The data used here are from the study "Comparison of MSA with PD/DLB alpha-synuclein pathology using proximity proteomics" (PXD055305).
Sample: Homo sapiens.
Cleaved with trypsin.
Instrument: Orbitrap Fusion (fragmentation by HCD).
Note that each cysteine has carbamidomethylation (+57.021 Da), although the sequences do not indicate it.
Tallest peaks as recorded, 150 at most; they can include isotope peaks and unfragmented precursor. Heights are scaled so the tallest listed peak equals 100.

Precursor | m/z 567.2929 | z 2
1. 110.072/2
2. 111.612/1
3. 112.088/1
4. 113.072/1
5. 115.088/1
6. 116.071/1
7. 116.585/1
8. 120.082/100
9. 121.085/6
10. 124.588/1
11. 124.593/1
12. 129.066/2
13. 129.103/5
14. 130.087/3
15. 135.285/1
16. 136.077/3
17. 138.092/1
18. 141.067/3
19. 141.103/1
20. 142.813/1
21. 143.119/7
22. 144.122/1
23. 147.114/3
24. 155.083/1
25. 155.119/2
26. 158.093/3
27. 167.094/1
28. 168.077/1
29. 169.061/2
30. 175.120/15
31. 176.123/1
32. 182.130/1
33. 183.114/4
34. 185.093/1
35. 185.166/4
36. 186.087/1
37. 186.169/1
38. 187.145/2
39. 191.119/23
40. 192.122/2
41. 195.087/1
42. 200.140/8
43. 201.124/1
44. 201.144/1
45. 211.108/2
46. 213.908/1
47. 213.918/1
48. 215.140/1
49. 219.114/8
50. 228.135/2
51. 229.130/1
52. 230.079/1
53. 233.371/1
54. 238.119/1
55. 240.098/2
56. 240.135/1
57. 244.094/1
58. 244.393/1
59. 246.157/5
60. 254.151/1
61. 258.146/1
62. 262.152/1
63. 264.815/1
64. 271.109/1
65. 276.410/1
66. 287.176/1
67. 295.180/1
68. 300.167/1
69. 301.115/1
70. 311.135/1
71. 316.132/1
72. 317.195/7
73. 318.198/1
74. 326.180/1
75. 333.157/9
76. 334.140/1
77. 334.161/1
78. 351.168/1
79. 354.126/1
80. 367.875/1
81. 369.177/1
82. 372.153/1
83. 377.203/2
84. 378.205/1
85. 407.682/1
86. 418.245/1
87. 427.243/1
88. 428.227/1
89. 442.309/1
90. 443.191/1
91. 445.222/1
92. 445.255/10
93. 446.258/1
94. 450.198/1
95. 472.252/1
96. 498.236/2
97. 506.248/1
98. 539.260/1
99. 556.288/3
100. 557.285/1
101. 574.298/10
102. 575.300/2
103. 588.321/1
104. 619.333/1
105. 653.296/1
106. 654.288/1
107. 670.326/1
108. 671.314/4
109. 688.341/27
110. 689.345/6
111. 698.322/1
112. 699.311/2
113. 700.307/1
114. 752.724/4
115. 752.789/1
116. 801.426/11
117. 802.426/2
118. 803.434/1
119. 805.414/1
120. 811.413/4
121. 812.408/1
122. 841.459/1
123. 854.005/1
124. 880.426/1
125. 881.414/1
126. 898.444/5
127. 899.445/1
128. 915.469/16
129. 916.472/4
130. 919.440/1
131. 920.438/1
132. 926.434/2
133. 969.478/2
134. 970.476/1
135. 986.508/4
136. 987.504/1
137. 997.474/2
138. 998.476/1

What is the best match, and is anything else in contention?
FANLNEQAAR
Reliability: 0.99
Competing matches: none close

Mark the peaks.
112.088 -> imm. R-17; 120.082 -> imm. F; 121.085 -> imm. F 13C; 158.093 -> y1-17; 175.120 -> y1; 176.123 -> y1 13C; 186.087 -> internal AN; 191.119 -> a2; 192.122 -> a2 13C; 200.140 -> internal NL-28; 201.144 -> internal NL-28 13C; 219.114 -> b2; 228.135 -> internal NL; 229.130 -> y2-17; 244.094 -> internal NE; 246.157 -> y2; 300.167 -> y3-17; 316.132 -> b3-17; 317.195 -> y3; 318.198 -> y3 13C; 333.157 -> b3; 334.161 -> b3 13C; 372.153 -> internal NEQ; 427.243 -> y4-18; 443.191 -> internal NEQA; 445.255 -> y4; 446.258 -> y4 13C; 556.288 -> y5-18; 574.298 -> y5; 575.300 -> y5 13C; 670.326 -> y6-18; 671.314 -> b6-18; 688.341 -> y6; 689.345 -> y6 13C; 801.426 -> y7; 802.426 -> y7 13C; 803.434 -> y7 13C2; 898.444 -> y8-17; 899.445 -> y8-17 13C; 915.469 -> y8; 916.472 -> y8 13C; 969.478 -> y9-17; 970.476 -> y9-17 13C; 986.508 -> y9; 987.504 -> y9 13C

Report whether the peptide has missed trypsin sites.
It has none.